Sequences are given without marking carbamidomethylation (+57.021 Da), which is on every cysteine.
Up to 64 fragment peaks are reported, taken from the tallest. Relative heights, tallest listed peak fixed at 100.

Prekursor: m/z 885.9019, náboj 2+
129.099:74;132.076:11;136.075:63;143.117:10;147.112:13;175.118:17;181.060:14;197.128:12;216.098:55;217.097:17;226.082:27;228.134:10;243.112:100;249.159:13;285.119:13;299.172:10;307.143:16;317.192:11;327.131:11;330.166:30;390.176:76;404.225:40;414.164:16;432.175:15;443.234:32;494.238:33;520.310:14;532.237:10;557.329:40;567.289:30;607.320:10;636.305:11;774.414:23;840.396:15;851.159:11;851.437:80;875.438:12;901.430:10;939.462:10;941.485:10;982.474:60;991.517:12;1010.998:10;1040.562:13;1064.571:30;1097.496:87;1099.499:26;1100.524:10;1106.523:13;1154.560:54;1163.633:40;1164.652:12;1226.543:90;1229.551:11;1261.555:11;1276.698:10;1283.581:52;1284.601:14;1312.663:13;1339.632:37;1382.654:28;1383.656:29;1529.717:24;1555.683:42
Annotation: 175.118 y(1) +R | 317.192 y(3) +AA | 404.225 y(4) +S | 567.289 y(5) +Y | 851.437 y(8) +GNL | 982.474 y(9) +M | 1097.496 y(10) +D | 1226.543 y(11) +E | 1339.632 y(12) +L | 1555.683 y(14) +SE | 216.098 b(2) +SQ | 432.175 b(4) +SE | 285.119 b(3)-H2O | 414.164 b(4)-H2O | 330.166 internal SEL | 136.075 Y immonium
Top hit: SQSELEDMGNLYSAAR (confident, 99%)
Formula: C72H115N21O29S; Monoisotopic mass: 1769.7890 Da; Precursor error: +0.1 ppm; Explained intensity: 39%; Bond coverage: 10 of 15; Observed mass: 1769.789 Da

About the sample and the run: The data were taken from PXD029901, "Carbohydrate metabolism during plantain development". The sample material stems from Musa AAB Group. Lyophilized fruit pulp; phenol extraction with ammonium acetate precipitation; 20 µg protein trypsin digested, C18 spin column cleanup; Ultimate 3000 UPLC with Q Exactive Orbitrap; label-free quantification in Progenesis with Mascot search. Recorded for this sample: material: fruit pulp; extract: phenol extraction, ammonium acetate precipitation, tryptic digest. The enzyme used for digestion was trypsin. Instrument for these spectra: Q Exactive.